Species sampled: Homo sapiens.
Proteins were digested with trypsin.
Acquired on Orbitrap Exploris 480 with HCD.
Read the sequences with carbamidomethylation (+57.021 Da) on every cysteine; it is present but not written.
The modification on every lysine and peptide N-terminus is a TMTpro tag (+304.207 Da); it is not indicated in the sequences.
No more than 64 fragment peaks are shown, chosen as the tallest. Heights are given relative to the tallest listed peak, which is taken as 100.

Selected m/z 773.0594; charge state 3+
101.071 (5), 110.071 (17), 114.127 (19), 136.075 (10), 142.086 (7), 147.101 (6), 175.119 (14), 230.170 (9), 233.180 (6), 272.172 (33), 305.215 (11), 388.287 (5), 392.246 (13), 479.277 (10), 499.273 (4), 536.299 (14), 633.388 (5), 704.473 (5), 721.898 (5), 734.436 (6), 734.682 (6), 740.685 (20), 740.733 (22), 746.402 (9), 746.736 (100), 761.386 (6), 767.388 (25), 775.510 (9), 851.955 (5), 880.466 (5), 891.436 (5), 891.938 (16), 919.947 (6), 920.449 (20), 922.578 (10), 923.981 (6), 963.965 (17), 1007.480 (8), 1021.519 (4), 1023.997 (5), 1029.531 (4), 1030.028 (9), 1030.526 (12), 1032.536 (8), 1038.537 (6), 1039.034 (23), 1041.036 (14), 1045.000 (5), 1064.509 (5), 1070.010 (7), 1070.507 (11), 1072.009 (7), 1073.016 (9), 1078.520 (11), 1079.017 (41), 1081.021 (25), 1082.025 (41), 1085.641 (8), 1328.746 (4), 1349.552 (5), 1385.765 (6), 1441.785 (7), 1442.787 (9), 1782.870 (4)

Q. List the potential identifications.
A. SSGPY(ph)GGGGQYFAKPR
Chance of being right: 98%
Runners-up: nothing close

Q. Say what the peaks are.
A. 272.172 y(2); 767.388 precursor-NH3³⁺; 536.299 b(3); 175.119 y(1); 392.246 b(1); 305.215 tag ion; 136.075 Imm-Y; 479.277 b(2); 922.578 y(5); 1442.787 y(11)+i; 775.510 y(4); 1085.641 y(6); 1441.785 y(11); 919.947 y(14)²⁺; 891.436 y(13)²⁺; 101.071 Imm-Q; 704.473 y(3)

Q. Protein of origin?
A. Heterogeneous nuclear ribonucleoprotein A1 (HNRNPA1, P09651), residues 337 to 352.

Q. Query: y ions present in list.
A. y1, y2, y3, y4, y5, y6, y11, y13 and y14.

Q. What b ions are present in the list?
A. b1, b2 and b3.

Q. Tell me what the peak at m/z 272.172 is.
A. The signal at m/z 272.172 corresponds to y(2), namely the last 2 residues (PR), charge 1+.